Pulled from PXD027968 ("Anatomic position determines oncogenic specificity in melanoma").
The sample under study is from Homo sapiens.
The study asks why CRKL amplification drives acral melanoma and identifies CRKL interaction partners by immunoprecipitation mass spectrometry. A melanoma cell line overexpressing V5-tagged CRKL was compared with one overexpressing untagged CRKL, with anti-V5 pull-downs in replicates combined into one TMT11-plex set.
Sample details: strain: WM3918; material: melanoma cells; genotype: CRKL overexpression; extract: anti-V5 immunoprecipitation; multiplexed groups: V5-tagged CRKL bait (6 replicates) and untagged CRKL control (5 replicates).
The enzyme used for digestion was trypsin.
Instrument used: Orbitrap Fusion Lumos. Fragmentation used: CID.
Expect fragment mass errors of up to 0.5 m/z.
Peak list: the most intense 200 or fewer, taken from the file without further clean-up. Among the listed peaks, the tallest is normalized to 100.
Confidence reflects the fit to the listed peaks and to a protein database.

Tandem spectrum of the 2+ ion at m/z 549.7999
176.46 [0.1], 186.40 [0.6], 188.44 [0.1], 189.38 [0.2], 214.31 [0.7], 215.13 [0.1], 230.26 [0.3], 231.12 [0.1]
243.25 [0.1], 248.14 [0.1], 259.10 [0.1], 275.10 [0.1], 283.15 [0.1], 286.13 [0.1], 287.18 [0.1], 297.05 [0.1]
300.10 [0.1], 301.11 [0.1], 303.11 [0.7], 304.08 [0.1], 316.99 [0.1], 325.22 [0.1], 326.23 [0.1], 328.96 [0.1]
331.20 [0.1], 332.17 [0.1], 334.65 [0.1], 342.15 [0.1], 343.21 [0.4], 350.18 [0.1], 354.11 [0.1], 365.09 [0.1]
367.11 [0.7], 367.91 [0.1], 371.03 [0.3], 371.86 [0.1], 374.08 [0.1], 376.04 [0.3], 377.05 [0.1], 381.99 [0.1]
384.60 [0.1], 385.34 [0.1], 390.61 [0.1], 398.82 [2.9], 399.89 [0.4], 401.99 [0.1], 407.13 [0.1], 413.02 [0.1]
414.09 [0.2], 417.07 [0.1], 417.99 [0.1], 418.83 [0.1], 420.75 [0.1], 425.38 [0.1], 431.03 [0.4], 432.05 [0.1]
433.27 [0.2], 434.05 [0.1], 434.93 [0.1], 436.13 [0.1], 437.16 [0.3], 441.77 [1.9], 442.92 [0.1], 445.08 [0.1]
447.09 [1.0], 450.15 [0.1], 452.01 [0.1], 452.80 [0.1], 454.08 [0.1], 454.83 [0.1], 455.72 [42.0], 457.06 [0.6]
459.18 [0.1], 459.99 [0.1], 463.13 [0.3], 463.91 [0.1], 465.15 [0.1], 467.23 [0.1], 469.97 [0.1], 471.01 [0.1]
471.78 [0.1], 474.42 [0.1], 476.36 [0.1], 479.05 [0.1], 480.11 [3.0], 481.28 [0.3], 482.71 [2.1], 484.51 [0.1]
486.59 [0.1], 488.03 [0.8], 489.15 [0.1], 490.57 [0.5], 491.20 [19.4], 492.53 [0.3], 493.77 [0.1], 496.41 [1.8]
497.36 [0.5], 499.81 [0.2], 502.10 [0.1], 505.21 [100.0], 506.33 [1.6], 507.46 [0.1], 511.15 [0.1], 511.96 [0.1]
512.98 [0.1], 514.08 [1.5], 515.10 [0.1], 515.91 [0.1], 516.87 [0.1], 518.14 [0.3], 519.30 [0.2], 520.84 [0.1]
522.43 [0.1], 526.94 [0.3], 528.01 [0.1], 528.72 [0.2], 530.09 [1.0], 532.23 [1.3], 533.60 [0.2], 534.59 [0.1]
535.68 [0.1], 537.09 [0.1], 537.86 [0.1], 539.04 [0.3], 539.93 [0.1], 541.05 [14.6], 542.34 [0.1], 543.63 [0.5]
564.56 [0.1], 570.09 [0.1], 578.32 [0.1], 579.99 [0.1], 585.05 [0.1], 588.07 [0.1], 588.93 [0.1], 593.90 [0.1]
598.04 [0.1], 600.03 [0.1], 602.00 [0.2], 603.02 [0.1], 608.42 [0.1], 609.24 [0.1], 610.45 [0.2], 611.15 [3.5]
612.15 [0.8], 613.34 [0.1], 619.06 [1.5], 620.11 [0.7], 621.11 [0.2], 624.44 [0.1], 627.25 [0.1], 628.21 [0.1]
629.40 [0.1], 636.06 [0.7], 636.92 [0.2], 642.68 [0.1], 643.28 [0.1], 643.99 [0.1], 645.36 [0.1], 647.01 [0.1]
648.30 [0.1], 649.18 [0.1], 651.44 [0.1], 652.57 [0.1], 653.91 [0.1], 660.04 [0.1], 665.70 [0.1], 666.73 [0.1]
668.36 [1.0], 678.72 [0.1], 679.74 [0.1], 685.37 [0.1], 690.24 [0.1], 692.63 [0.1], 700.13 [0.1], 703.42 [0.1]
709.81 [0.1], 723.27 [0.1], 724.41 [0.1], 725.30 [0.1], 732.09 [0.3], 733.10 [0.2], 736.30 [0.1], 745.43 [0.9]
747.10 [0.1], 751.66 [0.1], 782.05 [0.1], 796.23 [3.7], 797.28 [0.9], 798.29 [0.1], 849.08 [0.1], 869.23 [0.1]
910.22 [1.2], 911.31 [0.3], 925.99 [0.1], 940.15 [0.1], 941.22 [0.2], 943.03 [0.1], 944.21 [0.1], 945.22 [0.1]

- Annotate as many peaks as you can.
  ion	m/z
b2+ +(+229.16)-HI	480.11
b3+ +M	611.15
b5+ +GQ	796.23
b5++	398.82
b6++ +N	455.72
b7++ +V	505.21
b2+ isotope	481.28
b3+ isotope	612.15
b5+ isotope	797.28

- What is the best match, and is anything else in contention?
  1) (+229.16)-HIMGQNVA [0.99]

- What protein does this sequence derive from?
  Large ribosomal subunit protein uL18 (RPL5, P46777), residues 198 to 205.

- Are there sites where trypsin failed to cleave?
  None present.

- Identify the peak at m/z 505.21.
  m/z 505.21, ion b7++, the first 7 residues (HIMGQNV), charge 2+.